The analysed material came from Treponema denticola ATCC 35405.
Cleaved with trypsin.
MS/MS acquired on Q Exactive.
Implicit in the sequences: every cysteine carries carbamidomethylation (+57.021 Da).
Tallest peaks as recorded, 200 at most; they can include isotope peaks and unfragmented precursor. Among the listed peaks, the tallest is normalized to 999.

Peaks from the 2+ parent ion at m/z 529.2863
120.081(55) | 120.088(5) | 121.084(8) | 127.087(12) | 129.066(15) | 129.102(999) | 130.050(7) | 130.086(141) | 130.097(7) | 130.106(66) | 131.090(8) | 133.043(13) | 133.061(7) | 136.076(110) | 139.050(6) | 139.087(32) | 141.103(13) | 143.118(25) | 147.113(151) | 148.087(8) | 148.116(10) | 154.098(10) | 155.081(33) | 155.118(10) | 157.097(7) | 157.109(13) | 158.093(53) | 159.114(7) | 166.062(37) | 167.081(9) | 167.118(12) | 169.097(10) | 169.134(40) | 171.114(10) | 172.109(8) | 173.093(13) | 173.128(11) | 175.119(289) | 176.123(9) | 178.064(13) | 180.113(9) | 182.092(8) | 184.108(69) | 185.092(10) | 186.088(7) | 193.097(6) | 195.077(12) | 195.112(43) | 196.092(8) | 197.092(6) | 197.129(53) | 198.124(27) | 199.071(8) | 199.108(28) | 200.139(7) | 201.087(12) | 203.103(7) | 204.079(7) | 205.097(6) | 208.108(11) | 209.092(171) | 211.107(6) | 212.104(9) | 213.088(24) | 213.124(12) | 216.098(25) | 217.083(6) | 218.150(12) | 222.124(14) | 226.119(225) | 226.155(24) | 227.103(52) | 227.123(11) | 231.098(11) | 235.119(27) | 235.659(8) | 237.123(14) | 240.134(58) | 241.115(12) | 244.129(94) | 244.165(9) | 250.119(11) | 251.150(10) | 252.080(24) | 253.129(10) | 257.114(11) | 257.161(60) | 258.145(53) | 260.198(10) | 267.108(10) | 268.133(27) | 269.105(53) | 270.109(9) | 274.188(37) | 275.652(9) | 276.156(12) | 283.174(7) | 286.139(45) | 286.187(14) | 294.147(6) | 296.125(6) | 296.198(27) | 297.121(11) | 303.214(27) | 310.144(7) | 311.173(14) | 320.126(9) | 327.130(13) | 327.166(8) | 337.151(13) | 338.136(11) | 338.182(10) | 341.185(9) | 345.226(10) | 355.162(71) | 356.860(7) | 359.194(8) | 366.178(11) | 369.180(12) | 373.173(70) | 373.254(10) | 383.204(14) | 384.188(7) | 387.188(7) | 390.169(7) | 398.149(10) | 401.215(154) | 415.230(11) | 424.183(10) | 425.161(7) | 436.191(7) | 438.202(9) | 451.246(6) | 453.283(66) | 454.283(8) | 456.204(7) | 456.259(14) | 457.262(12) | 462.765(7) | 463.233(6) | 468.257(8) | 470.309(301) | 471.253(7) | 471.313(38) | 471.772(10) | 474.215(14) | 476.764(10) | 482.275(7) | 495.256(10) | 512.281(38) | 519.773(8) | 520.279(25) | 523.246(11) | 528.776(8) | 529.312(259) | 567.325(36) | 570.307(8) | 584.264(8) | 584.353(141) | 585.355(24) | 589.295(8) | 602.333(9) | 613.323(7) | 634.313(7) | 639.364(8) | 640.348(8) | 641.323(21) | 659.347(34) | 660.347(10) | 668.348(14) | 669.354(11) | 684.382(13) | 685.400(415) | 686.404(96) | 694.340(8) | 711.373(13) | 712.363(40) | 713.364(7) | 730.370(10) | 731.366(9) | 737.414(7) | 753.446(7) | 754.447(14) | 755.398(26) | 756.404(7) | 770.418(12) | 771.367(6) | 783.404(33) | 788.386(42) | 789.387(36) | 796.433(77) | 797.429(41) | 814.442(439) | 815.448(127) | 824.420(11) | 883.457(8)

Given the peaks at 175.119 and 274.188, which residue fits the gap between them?
Delta = 99.069; match: valine (V) (residue mass 99.068).

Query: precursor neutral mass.
Mass (neutral) 1056.558 Da, computed as (m/z − 1.00728) × 2.

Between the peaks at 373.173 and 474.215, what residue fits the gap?
Gap of 101.042 observed, consistent with residue mass 101.048 for threonine (T).

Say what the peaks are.
y7 (814.44); y6 (685.40); y4 (470.31); y1 (175.12); b2-H2O (226.12); y5 (584.35); y7 iso1 (815.45); y6 iso1 (686.40); b2 (244.13); y7-H2O (796.43); b3-H2O (355.16); b3 (373.17); int NP-CO (184.11); y4-NH3 (453.28); y2-NH3 (257.16); int KE-H2O (240.13); int KE (258.15); int PV (197.13); y1-NH3 (158.09); b2-NH3 (227.10); int PV-CO (169.13); y4 iso1 (471.31); y2 (274.19); y5-NH3 (567.33); int PVV (296.20); prec-H2O^2+ (520.28); int TN (216.10); int ET-H2O (213.09); y5 iso1 (585.36); int NPV (311.17); b4 (474.22); y1-H2O (157.11); b2-H2O iso1 (227.12); int ET (231.10); y3 (373.25); y8^2+ (471.77); y1 iso1 (176.12); int KET-H2O (341.19); int NP (212.10); y4-NH3 iso1 (454.28); b8 (883.46); int KET (359.19); y4^2+ (235.66); int ET-CO (203.10); y8-H2O^2+ (462.77)

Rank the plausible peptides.
DKETNPVVR 0.99

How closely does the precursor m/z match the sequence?
Calculated m/z 529.2855 implies an error of +1.6 ppm.